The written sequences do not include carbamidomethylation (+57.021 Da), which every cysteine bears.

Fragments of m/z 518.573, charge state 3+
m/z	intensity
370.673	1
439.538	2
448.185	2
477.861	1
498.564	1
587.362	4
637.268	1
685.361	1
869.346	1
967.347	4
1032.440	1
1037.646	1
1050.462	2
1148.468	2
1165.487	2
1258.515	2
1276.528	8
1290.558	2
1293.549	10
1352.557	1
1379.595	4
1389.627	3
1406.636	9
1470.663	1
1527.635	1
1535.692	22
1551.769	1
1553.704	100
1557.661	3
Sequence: FLQDYFDGNLKR + a calcium ion in place of two protons (+37.947 Da) (site open)
Assignment confidence: 0.90
Protein: Protein disulfide-isomerase A3 (PDIA3, P30101)
Residues: 352-363
Labelled peaks:
mz,ion
370.673,y6 2+
587.362,y5
967.347,b7
1050.462,y8
1148.468,y9-NH3
1165.487,y9
1276.528,y10-NH3
1293.549,y10
1379.595,b11
1406.636,y11
1553.704,parent

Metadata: Sample from Homo sapiens. Sample conditions: strain: Caco-2; material: cells. Digestion protease: trypsin. Acquisition instrument: Q Exactive. Processing: isotope clusters collapsed and converted to charge 1; other peaks left as measured.